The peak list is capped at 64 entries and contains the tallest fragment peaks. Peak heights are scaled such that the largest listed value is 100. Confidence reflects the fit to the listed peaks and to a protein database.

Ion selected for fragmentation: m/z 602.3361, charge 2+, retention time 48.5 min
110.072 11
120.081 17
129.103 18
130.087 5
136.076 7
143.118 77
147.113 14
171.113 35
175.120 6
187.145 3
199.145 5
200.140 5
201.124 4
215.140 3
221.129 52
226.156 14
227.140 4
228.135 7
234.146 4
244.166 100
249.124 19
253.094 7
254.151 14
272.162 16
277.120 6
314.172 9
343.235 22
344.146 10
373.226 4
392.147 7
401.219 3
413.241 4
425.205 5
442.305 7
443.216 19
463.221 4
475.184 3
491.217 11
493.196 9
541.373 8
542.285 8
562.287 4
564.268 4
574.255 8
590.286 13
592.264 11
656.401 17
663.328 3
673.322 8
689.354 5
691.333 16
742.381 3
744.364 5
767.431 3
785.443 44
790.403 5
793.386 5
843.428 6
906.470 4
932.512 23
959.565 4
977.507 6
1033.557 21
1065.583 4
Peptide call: GLTFEDVVVPK
Confidence: 0.99
Mods: none; Formula: C56H90N12O17; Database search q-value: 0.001; Neutral mass: 1202.658 Da
Peak identities: 244.166 -> y2 | 143.118 -> a2 | 221.129 -> TF-CO internal | 785.443 -> y7 | 171.113 -> b2 | 932.512 -> y8 | 343.235 -> y3 | 1033.557 -> y9 | 249.124 -> TF internal | 443.216 -> EDVV internal | 129.103 -> y1-H2O | 656.401 -> y6 | 120.081 -> imm. F | 272.162 -> b3 | 254.151 -> b3-H2O | 147.113 -> y1 | 226.156 -> y2-H2O | 491.217 -> FEDV internal | 344.146 -> EDV internal | 314.172 -> DVV internal | 493.196 -> TFED internal | 541.373 -> y5 | 392.147 -> FED internal | 442.305 -> y4 | 843.428 -> b8-H2O | 277.120 -> FE internal | 130.087 -> y1-NH3 | 744.364 -> b7-H2O | 199.145 -> VV internal | 227.140 -> y2-NH3 | 413.241 -> DVVV internal | 767.431 -> y7-H2O | 215.140 -> LT internal | 187.145 -> LT-CO internal | 401.219 -> b4-H2O

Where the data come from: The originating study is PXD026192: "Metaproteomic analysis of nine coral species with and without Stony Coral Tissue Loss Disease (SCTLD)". The protease used was trypsin. Analysis was carried out on Orbitrap Fusion Lumos.